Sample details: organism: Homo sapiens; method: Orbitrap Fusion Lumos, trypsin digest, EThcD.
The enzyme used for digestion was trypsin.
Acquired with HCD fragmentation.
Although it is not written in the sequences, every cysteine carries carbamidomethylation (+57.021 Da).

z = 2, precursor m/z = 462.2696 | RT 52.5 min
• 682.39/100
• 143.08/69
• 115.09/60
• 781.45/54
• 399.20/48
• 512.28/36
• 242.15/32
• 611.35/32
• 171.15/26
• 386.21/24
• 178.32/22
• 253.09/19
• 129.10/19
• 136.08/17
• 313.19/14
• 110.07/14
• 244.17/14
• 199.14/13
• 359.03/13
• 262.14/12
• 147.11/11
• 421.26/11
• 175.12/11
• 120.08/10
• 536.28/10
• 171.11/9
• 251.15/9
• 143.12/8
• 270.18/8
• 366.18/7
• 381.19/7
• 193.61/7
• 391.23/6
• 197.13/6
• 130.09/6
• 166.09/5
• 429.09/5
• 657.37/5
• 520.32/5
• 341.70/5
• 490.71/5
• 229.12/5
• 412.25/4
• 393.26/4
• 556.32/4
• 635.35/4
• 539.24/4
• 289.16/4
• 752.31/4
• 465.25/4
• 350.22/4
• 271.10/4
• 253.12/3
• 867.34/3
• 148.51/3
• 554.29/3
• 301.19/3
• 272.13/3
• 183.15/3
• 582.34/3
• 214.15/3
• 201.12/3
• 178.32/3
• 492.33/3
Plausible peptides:
#1 (carb)-VVAVLHDK (0.70)
#2 (carb)-VVAVIHDK (0.20)
Leucine and isoleucine cannot be told apart here.
Interpreted peaks (top candidate):
  110.07 H immonium
  115.09 a1
  129.10 y1-H2O
  130.09 y1-NH3
  143.08 b1
  143.12 int(VA-CO)
  147.11 y1
  171.11 int(VA)
  214.15 a2
  242.15 b2
  251.15 int(LH)
  253.09 int(HD)
  262.14 y2
  270.18 int(VAV)
  313.19 b3
  341.70 y6^2+
  350.22 int(VLH)
  366.18 int(LHD)
  381.19 y3-H2O
  391.23 y7^2+
  399.20 y3
  412.25 b4
  421.26 int(AVLH)
  465.25 int(VLHD)
  512.28 y4
  611.35 y5
  682.39 y6
  781.45 y7